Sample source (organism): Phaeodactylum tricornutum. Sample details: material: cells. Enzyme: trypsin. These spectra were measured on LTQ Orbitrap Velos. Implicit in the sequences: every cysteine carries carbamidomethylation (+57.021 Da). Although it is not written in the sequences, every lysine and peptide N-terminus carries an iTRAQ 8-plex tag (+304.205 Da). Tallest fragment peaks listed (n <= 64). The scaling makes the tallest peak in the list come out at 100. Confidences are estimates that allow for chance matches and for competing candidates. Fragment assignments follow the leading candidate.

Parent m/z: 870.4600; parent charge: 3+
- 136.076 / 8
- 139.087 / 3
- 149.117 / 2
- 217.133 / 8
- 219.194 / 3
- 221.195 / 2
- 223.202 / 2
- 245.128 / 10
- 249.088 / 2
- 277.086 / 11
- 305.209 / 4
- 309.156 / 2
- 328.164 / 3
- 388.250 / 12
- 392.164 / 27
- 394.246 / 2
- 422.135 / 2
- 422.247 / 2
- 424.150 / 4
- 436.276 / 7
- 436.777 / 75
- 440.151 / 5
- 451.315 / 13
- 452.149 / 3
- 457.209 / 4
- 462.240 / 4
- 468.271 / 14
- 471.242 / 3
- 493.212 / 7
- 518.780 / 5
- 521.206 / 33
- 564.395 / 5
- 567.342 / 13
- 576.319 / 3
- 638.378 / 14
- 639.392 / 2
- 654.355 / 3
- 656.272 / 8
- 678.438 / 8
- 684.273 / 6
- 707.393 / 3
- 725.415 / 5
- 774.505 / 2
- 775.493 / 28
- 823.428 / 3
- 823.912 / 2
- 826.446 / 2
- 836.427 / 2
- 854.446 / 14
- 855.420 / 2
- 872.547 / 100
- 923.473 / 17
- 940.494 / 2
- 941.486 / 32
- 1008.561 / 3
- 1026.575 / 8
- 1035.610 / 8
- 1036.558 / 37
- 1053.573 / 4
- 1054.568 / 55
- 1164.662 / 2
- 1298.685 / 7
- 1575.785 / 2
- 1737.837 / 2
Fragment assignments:
  451.32 y1 +K
  564.40 y2 +L
  678.44 y3 +N
  775.49 y4 +P
  388.25 y4^2+
  872.55 y5 +P
  436.78 y5^2+
  1035.61 y6 +Y
  1164.66 y7 +E
  468.27 b1 +Y
  567.34 b2 +V
  638.38 b3 +A
  725.42 b4 +S
  854.45 b5 +E
  941.49 b6 +S
  1054.57 b7 +L
  1298.69 b9 +PF
  1737.84 b12 +M[Oxidation]EY
  707.39 b4-H2O
  923.47 b6-H2O
  1036.56 b7-H2O
  1026.58 a7
  217.13 internal PF-CO
  245.13 internal PF
  249.09 internal M[Oxidation]E-CO
  277.09 internal M[Oxidation]E
  309.16 internal PPN
  392.16 internal PFM[Oxidation]
  424.15 internal FM[Oxidation]E
  521.21 internal PFM[Oxidation]E
  136.08 imm. Y
  305.21 whole tag
Rank 1: YVASESLPFM[Oxidation]EYPPNLK (confidence 99%)
Molecular formula: C107[13C]14H185N25[15N]2O34S
Monoisotopic mass: 2608.3708 Da
Error: -4.9 ppm
Matched intensity: 85%
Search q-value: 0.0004
Source protein: Protein fucoxanthin chlorophyll a/c protein (Lhcr4, B7FQE1)
Protein positions: 42-58
Protein's organism: Phaeodactylum tricornutum